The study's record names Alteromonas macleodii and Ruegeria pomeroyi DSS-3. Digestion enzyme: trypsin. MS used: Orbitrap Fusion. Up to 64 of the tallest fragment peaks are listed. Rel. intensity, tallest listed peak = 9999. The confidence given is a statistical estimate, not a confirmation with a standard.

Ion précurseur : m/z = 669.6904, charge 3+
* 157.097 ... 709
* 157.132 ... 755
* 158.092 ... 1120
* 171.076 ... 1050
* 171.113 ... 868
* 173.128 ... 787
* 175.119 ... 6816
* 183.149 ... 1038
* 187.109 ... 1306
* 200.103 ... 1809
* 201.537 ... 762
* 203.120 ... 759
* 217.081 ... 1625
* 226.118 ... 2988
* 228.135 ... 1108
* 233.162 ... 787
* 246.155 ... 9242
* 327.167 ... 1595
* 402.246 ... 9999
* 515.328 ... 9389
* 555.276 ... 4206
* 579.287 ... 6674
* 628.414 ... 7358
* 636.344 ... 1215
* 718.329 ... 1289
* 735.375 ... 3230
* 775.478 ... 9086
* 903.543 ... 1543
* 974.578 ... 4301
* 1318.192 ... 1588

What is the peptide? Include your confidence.
TDPQTLDYVAQFLLGVAR (99%)

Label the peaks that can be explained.
int. GV 157.097 | y1-NH3 158.092 | int. VA 171.113 | y1 175.119 | int. AQ 200.103 | b2 217.081 | int. PQ 226.118 | int. GVA 228.135 | y2 246.155 | int. PQT 327.167 | y4 402.246 | y5 515.328 | int. PQTLD 555.276 | y6 628.414 | y7 775.478 | y8 903.543 | y9 974.578